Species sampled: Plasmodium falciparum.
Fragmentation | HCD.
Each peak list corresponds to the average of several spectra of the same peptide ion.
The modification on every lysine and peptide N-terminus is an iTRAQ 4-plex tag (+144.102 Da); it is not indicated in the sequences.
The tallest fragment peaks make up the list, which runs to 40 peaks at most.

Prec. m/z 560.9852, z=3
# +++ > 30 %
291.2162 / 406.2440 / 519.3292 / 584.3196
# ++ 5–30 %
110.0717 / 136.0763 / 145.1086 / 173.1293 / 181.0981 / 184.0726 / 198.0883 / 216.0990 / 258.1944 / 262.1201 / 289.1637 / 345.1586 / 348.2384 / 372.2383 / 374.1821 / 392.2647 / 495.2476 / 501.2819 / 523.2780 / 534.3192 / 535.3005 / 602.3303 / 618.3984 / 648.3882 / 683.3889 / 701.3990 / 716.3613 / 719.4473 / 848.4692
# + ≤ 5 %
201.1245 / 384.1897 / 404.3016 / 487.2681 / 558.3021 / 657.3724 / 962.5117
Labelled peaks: 291.22 y1+; 519.33 y3+; 406.24 y2+; 584.32 b4-H2O+; 701.40 b5+; 602.33 b4+; 683.39 b5-H2O+; 501.28 b3+; 145.11 tag ion; 618.40 y4+; 262.12 int(FN); 848.47 b6+; 198.09 int(NT-H2O); 173.13 int(TV-CO); 216.10 int(NT); 258.19 b1+; 719.45 y5+; 372.24 b2+; 201.12 int(TV); 962.51 b7+
Match: LNETVFNTVLDK
How sure: 0.99
Chemical formula: C70[13C]6H125N17[15N]2O23
Matched intensity: 75%
Cleavages seen: 11 of 11